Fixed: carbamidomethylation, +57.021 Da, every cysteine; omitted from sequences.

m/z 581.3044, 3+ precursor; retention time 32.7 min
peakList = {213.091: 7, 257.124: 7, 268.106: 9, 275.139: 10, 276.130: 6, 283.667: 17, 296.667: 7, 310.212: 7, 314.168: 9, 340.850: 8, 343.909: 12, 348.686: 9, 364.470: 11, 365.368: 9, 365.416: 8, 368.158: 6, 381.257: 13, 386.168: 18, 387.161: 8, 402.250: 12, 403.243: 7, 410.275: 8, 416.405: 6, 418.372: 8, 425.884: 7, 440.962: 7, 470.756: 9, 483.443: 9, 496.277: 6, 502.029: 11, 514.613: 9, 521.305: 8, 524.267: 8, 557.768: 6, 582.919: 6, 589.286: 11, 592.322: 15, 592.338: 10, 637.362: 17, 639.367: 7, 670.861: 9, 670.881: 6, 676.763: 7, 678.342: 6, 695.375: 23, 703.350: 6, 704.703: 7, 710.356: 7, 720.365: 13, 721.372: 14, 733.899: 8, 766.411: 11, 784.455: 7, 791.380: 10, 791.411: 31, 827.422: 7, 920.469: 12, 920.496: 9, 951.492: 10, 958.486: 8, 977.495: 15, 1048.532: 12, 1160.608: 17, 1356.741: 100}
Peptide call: ADAQPVLAGQAQW[Trp->Kynurenin]LNR
Est. probability: 85%
Next best: anything else, probability 15%
Precursor error: +0.4 ppm | Bond coverage: 8 of 15 | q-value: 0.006 | From protein: Peptidoglycan-associated lipoprotein (pal, A0A0H3CC28) | Residues: 92-107 | Taxon: Caulobacter vibrioides | Measured neutral mass: 1740.891 Da | Order not fixed by the main ion series: A1-Q4, P5-V6, G9-Q10, L14-R16
Fragment assignments: y3 = 402.250 | y4 = 592.322 | y4++ = 296.667 | y5 = 720.365 | y6 = 791.411 | y9++ = 524.267 | y10 = 1160.608 | y12 = 1356.741 | b4 = 386.168 | b7 = 695.375 | b8 = 766.411 | b10 = 951.492 | y5-NH3 = 703.350 | y15-NH3++ = 827.422 | b4-H2O = 368.158 | b7-NH3 = 678.342 | internal AGQ = 257.124 | internal PVL = 310.212

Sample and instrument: Material from Caulobacter vibrioides NA1000 was analysed. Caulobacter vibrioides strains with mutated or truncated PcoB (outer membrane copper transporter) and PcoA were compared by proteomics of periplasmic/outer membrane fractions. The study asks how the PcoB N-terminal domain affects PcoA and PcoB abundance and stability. Digestion was done with trypsin. The mass spectrometer used for acquisition was timsTOF Pro.